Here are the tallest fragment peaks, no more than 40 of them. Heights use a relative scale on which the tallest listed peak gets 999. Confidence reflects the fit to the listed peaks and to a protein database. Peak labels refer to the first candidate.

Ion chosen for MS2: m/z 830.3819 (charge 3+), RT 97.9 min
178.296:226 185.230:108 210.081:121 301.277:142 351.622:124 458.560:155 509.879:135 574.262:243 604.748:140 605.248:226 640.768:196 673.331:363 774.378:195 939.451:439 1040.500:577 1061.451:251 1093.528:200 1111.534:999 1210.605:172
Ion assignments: 939.451 [y8], 1040.500 [y9 +T], 1111.534 [y10 +A], 1210.605 [y11 +V], 574.262 [b5], 673.331 [b6 +V], 774.378 [b7 +T], 1061.451 [b10 +DDG], 1093.528 [y10-H2O]
Candidate: [+57.0215]-VSC[+57.0215]LGVTDDGM[+15.9949]AVATGSWDSFLK - weak, 40% / anything else - weak, 60%
Observed mass: 2488.124 Da

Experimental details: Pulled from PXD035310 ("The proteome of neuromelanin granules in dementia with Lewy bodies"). The sample was sourced from Homo sapiens. Protease for the digest: trypsin. MS instrument: Orbitrap Fusion Lumos | fragmentation: HCD.